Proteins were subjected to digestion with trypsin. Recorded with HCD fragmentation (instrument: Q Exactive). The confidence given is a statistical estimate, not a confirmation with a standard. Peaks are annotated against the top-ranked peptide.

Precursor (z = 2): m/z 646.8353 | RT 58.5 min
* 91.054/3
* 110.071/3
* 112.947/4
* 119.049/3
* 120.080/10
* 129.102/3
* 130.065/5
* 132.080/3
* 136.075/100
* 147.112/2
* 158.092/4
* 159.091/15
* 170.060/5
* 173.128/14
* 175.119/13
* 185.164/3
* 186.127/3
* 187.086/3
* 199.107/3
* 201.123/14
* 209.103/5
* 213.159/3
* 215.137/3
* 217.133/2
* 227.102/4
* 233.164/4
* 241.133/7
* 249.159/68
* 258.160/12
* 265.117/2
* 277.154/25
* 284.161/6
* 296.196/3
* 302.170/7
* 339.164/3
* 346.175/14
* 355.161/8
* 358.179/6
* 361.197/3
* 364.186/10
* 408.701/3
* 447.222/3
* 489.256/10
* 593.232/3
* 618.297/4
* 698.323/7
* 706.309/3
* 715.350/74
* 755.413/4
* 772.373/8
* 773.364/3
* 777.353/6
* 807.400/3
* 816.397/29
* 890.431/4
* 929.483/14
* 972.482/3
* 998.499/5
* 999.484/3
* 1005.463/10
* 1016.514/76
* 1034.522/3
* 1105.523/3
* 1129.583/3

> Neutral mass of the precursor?
1291.656 Da = 2 × (m/z − 1.00728).

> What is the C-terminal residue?
R, that is, arginine.

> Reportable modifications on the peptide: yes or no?
Negative.

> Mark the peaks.
- 136.075: Y immonium
- 158.092: y1-NH3
- 159.091: W immonium
- 173.128: internal LS-CO
- 175.119: y1
- 199.107: internal TP
- 201.123: internal LS
- 215.137: internal LT
- 227.102: internal PE
- 249.159: a2
- 277.154: b2
- 284.161: internal SLT-H2O
- 302.170: internal SLT
- 346.175: b3-H2O
- 355.161: internal PEQ
- 358.179: y5++
- 361.197: y2
- 364.186: b3
- 408.701: y6++
- 489.256: y3
- 618.297: y4
- 698.323: y5-NH3
- 715.350: y5
- 816.397: y6
- 929.483: y7
- 998.499: y8-H2O
- 999.484: y8-NH3
- 1016.514: y8

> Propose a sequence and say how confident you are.
YLSLTPEQWR 99%